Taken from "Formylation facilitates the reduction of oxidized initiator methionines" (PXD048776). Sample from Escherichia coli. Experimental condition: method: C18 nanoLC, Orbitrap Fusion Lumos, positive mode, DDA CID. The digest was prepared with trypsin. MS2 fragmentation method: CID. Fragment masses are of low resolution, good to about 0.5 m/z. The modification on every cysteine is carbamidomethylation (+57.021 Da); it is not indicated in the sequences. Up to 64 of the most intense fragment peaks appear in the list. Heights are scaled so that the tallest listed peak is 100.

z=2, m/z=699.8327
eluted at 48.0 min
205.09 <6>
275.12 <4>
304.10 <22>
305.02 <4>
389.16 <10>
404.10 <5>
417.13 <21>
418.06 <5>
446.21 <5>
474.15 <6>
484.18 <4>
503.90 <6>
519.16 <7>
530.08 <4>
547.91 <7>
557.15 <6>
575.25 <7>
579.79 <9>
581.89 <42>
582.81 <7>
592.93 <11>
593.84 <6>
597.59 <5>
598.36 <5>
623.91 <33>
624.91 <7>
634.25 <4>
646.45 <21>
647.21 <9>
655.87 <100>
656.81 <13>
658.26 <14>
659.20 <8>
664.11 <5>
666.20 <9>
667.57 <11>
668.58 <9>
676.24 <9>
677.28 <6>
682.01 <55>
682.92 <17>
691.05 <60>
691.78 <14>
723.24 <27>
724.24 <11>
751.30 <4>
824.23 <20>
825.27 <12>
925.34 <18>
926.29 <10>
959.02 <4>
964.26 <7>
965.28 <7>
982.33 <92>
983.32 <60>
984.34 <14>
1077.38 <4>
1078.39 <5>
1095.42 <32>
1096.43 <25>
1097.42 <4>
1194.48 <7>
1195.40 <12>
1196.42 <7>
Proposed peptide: GM[Oxidation]VIGTTGFDEAGK, probability 99%
Molecular formula: C59H95N15O22S
Calculated monoisotopic mass: 1397.6497 Da
Cleavages seen: 11 of 13
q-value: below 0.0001
Organism: Escherichia coli
Precursor neutral mass: 1397.651 Da
Residues the ladder does not order: G1-M2, G13-K14
Fragment matches: {"y3": 275.12, "y4": 404.10, "y5": 519.16, "y6": 666.20, "y7": 723.24, "y8": 824.23, "y9": 925.34, "y10": 982.33, "y11": 1095.42, "y12": 1194.48, "b2": 205.09, "b3": 304.10, "b4": 417.13, "b5": 474.15, "b6": 575.25, "b7": 676.24, "b12": 1195.40, "y10-H2O": 964.26, "y11-H2O": 1077.38, "y11-NH3": 1078.39, "b6-H2O": 557.15, "b7-H2O": 658.26, "a4": 389.16, "a5": 446.21, "prec-H2O^2": 691.05, "b4 M+1": 418.06, "y7 M+1": 724.24, "y8 M+1": 825.27, "y9 M+1": 926.29, "y10 M+1": 983.32, "y11 M+1": 1096.43, "b12 M+1": 1196.42}